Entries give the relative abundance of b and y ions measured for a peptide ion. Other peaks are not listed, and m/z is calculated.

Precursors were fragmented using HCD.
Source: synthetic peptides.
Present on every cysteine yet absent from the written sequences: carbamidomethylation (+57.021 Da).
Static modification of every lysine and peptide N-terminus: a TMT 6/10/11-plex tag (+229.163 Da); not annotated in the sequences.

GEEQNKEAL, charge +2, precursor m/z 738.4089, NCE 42
{287.19, 43%} = b1
{416.23, 83%} = b2
{545.28, 100%} = b3
{572.82, 40%} = b6++
{637.34, 90%} = b7++
{672.86, 46%} = b8++
{673.34, 100%} = b4
{689.44, 48%} = y4
{787.38, 63%} = b5
{803.48, 28%} = y5
{931.54, 24%} = y6
{1060.58, 17%} = y7
{1189.63, 12%} = y8

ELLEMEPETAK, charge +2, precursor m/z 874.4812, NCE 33
{359.21, 43%} = b1
{376.28, 27%} = y1
{447.31, 13%} = y2
{472.30, 43%} = b2
{548.36, 21%} = y3
{585.38, 35%} = b3
{677.40, 4%} = y4
{714.42, 57%} = b4
{774.46, 100%} = y5
{845.46, 31%} = b5
{903.50, 22%} = y6
{974.51, 66%} = b6
{1034.54, 26%} = y7
{1071.56, 2%} = b7
{1163.58, 24%} = y8
{1200.60, 7%} = b8
{1276.67, 15%} = y9
{1301.65, 4%} = b9
{1372.69, 6%} = b10
{1389.75, 10%} = y10

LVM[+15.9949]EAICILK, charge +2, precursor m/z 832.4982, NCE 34
{343.25, 100%} = b1
{376.28, 92%} = y1
{442.32, 75%} = b2
{489.36, 46%} = y2
{589.36, 8%} = b3
{602.44, 17%} = y3
{718.40, 12%} = b4
{762.47, 38%} = y4
{789.44, 17%} = b5
{875.56, 17%} = y5
{902.52, 8%} = b6
{946.60, 12%} = y6
{1062.55, 4%} = b7
{1075.64, 8%} = y7

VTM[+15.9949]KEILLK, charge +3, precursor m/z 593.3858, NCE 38
{329.24, 64%} = b1
{376.28, 100%} = y1
{430.29, 23%} = b2
{467.79, 7%} = b4++
{489.36, 68%} = y2
{532.31, 41%} = b5++
{588.86, 36%} = b6++
{601.42, 41%} = y6++
{602.44, 89%} = y3
{645.40, 32%} = b7++
{674.94, 11%} = y7++
{701.94, 18%} = b8++
{715.53, 39%} = y4
{725.46, 23%} = y8++
{844.57, 14%} = y5
{1402.87, 14%} = b8

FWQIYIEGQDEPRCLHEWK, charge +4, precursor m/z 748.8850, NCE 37
{376.28, 34%} = y1
{377.24, 8%} = b1
{414.73, 3%} = y4++
{452.25, 4%} = y8+++
{562.36, 32%} = y2
{563.32, 18%} = b2
{595.30, 6%} = y12+++
{638.31, 2%} = y13+++
{677.87, 41%} = y8++
{691.38, 100%} = b3
{742.39, 27%} = y9++
{799.90, 15%} = y10++
{804.46, 74%} = b4
{828.46, 7%} = y4
{863.93, 8%} = y11++
{892.44, 50%} = y12++
{941.54, 4%} = y5
{956.96, 41%} = y13++
{967.52, 30%} = b5
{1013.50, 18%} = y14++
{1080.61, 6%} = b6
{1095.04, 14%} = y15++
{1151.57, 3%} = b16++

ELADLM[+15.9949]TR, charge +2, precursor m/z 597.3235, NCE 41
{175.12, 33%} = y1
{276.17, 13%} = y2
{359.21, 32%} = b1
{472.30, 77%} = b2
{536.29, 5%} = y4
{543.33, 18%} = b3
{658.36, 100%} = b4
{771.45, 32%} = b5

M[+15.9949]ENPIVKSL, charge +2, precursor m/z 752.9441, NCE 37
{377.21, 23%} = b1
{506.25, 20%} = b2
{576.39, 100%} = y3
{620.29, 34%} = b3
{643.88, 19%} = b7++
{675.46, 73%} = y4
{687.40, 8%} = b8++
{717.34, 8%} = b4
{788.54, 11%} = y5
{830.43, 10%} = b5
{885.60, 91%} = y6
{929.50, 9%} = b6
{999.64, 29%} = y7
{1128.68, 23%} = y8
{1286.75, 34%} = b7

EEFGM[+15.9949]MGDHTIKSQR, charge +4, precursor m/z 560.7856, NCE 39
{175.12, 39%} = y1
{303.18, 5%} = y2
{359.21, 19%} = b1
{366.89, 18%} = y7+++
{374.24, 8%} = y4++
{390.21, 8%} = y3
{405.23, 4%} = y8+++
{424.24, 6%} = y9+++
{430.78, 32%} = y5++
{467.92, 13%} = y10+++
{481.30, 70%} = y6++
{488.26, 78%} = b2
{549.83, 86%} = y7++
{607.35, 32%} = y8++
{635.32, 22%} = b3
{635.86, 69%} = y9++
{692.35, 100%} = b4
{701.38, 39%} = y10++
{839.38, 12%} = b5

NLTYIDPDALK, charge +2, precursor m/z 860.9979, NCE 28
{344.21, 12%} = b1
{376.28, 12%} = y1
{457.30, 12%} = b2
{558.34, 12%} = b3
{560.40, 38%} = y3
{721.41, 12%} = b4
{772.48, 100%} = y5
{834.49, 19%} = b5
{887.50, 19%} = y6
{949.52, 81%} = b6
{1000.59, 12%} = y7
{1161.60, 19%} = b8
{1163.65, 6%} = y8
{1264.70, 12%} = y9

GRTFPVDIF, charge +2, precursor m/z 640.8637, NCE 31
{166.09, 3%} = y1
{279.17, 2%} = y2
{394.73, 2%} = b5++
{444.27, 2%} = b6++
{501.78, 100%} = b7++
{544.34, 2%} = b3
{558.32, 13%} = b8++
{590.32, 1%} = y5
{691.41, 2%} = b4
{887.53, 2%} = b6
{1002.56, 9%} = b7
{1115.64, 1%} = b8

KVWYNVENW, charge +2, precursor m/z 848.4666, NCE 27
{205.10, 7%} = y1
{319.14, 15%} = y2
{448.18, 4%} = y3
{518.32, 9%} = b4++
{547.25, 2%} = y4
{575.34, 41%} = b5++
{587.43, 13%} = b1
{624.88, 45%} = b6++
{661.29, 1%} = y5
{686.50, 12%} = b2
{689.40, 98%} = b7++
{746.42, 100%} = b8++
{824.36, 1%} = y6
{872.58, 13%} = b3
{1010.44, 2%} = y7
{1035.64, 10%} = b4
{1149.68, 14%} = b5
{1248.75, 14%} = b6
{1377.79, 19%} = b7
{1491.84, 2%} = b8

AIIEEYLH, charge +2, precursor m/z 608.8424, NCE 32
{156.08, 100%} = y1
{269.16, 17%} = y2
{301.21, 4%} = b1
{414.29, 8%} = b2
{432.22, 4%} = y3
{527.38, 9%} = b3
{561.27, 2%} = y4
{656.42, 13%} = b4
{785.46, 43%} = b5
{948.52, 50%} = b6
{1061.61, 32%} = b7

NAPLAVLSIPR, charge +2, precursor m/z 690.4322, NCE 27
{175.12, 10%} = y1
{272.17, 30%} = y2
{344.21, 46%} = b1
{385.26, 5%} = y3
{415.25, 100%} = b2
{472.29, 6%} = y4
{585.37, 8%} = y5
{625.39, 7%} = b4
{684.44, 6%} = y6
{696.42, 10%} = b5
{755.48, 5%} = y7
{795.49, 11%} = b6
{908.58, 4%} = b7
{965.61, 50%} = y9
{995.61, 8%} = b8
{1036.65, 15%} = y10
{1108.69, 10%} = b9

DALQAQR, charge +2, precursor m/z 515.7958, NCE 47
{175.12, 90%} = y1
{303.18, 5%} = y2
{345.20, 52%} = b1
{374.21, 14%} = y3
{416.23, 100%} = b2
{502.27, 6%} = y4
{529.32, 87%} = b3
{615.36, 7%} = y5
{657.38, 60%} = b4
{686.39, 58%} = y6
{728.41, 13%} = b5